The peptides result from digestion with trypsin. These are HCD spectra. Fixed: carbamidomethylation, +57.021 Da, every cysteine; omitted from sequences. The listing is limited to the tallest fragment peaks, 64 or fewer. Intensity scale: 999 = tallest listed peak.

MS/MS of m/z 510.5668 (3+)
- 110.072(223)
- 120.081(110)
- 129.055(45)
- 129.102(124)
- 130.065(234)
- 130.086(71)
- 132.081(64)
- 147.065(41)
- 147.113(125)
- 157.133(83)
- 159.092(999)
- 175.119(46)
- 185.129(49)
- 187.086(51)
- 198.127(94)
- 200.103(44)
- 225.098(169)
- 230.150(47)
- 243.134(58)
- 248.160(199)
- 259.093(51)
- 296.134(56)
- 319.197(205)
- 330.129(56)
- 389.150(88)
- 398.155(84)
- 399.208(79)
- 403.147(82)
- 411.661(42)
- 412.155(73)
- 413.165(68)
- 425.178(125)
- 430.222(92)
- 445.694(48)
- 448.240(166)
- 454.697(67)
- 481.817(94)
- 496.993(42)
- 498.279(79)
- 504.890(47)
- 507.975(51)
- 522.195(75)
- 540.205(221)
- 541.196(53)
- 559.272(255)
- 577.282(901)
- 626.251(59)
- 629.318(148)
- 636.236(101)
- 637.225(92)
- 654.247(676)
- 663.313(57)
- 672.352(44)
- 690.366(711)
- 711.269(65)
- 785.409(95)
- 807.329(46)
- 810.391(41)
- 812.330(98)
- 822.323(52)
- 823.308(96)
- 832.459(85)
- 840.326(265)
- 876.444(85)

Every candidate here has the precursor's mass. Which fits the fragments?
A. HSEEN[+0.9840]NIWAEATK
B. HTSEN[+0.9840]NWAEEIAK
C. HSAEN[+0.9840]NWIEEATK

C: HSAEN[+0.9840]NWIEEATK.

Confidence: near certain
Marked peaks:
m/z 147.113: y1
m/z 248.160: y2
m/z 319.197: y3
m/z 448.240: y4
m/z 577.282: y5
m/z 690.366: y6
m/z 876.444: y7
m/z 225.098: b2
m/z 296.134: b3
m/z 425.178: b4
m/z 540.205: b5
m/z 654.247: b6
m/z 840.326: b7
m/z 129.102: y1-18
m/z 130.086: y1-17
m/z 230.150: y2-18
m/z 559.272: y5-18
m/z 672.352: y6-18
m/z 522.195: b5-18
m/z 636.236: b6-18
m/z 637.225: b6-17
m/z 822.323: b7-18
m/z 411.661: b7-18^2+
m/z 412.155: b7-17^2+
m/z 626.251: a6
m/z 812.330: a7
m/z 504.890: parent-17^3+
m/z 243.134: internal IE
m/z 259.093: internal EE
m/z 330.129: internal EEA
m/z 403.147: internal SAEN[+0.9840]
m/z 110.072: H immonium
m/z 159.092: W immonium